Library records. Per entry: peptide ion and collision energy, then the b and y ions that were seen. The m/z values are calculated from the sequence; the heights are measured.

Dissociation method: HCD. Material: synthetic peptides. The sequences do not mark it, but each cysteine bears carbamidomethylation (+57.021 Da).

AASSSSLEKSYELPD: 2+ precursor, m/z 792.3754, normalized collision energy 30
(143.081,20) "b2"
(230.114,20) "b3"
(231.098,999) "y2"
(344.182,60) "y3"
(604.294,10) "b7"
(733.336,30) "b8"
(861.431,20) "b9"
(948.463,30) "b10"
(980.457,10) "y8"
(1093.541,20) "y9"
(1111.527,20) "b11"
(1180.573,10) "y10"
(1240.569,100) "b12"
(1353.653,120) "b13"
(1354.637,70) "y12"

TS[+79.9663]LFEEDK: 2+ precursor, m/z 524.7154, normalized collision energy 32
(147.113,160) "y1"
(262.140,310) "y2"
(269.053,50) "b2"
(334.150,20) "y5^2"
(390.692,10) "y6^2"
(391.182,160) "y3"
(520.225,360) "y4"
(667.293,999) "y5"
(780.377,120) "y6"
(947.376,20) "y7"

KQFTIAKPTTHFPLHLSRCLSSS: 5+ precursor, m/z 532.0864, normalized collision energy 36
(106.050,999) "y1"
(193.082,454) "y2"
(257.161,91) "b2"
(387.201,91) "y10^3"
(404.229,136) "b3"
(418.572,91) "b11^3"
(467.594,68) "b12^3"
(505.277,204) "b4"
(514.261,45) "y13^3"
(523.756,250) "y9^2"
(537.640,45) "b14^3"
(547.944,45) "y14^3"
(558.824,91) "b10^2"
(580.298,23) "y10^2"
(583.326,68) "b15^3"
(613.977,114) "y16^3"
(618.361,182) "b5"
(627.354,250) "b11^2"
(628.824,227) "y11^2"
(656.676,23) "y17^3"
(680.355,23) "y18^3"
(689.398,136) "b6"
(700.888,91) "b12^2"
(702.359,114) "y12^2"
(749.414,68) "b13^2"
(770.888,23) "y13^2"
(796.362,182) "y7"
(805.956,68) "b14^2"
(817.493,45) "b7"
(909.446,114) "y8"
(920.462,68) "y16^2"
(1046.505,68) "y9"
(1256.642,23) "y11"

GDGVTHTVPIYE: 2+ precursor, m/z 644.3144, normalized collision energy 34
(148.060,430) "y1"
(311.124,999) "y2"
(432.714,80) "b9^2"
(521.261,210) "y4"
(567.252,150) "b6"
(668.300,260) "b7"
(767.368,460) "b8"
(864.421,90) "b9"
(959.483,130) "y8"
(977.505,430) "b10"